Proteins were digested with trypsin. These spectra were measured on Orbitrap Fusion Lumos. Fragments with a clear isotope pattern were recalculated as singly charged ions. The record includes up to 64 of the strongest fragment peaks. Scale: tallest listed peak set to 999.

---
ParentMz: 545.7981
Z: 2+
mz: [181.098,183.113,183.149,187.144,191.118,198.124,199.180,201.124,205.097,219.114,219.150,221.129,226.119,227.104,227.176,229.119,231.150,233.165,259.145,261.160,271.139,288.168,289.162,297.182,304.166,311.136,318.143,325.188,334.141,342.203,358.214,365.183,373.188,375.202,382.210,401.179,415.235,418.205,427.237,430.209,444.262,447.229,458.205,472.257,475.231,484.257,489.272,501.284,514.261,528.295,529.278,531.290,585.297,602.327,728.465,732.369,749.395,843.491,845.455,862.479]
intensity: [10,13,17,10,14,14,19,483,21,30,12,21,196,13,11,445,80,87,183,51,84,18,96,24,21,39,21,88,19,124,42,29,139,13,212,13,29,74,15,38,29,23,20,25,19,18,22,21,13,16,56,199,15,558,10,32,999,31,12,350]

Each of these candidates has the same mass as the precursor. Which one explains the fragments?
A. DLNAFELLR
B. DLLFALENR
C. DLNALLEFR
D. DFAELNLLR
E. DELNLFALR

Option: B; peptide: DLLFALENR.

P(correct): 0.99
Ions assigned: 749.395 = y6, 602.327 = y5, 201.124 = a2, 229.119 = b2, 862.479 = y7, 531.290 = y4, 342.203 = b3, 289.162 = y2, 233.165 = internal LF-CO, 418.205 = y3, 261.160 = internal LF, 732.369 = y6-NH3, 219.114 = internal FA, 489.272 = b4, 199.180 = internal LL-CO, 585.297 = y5-NH3, 191.118 = internal FA-CO, 375.202 = y6++, 401.179 = y3-NH3, 514.261 = y4-NH3, 845.455 = y7-NH3, 227.176 = internal LL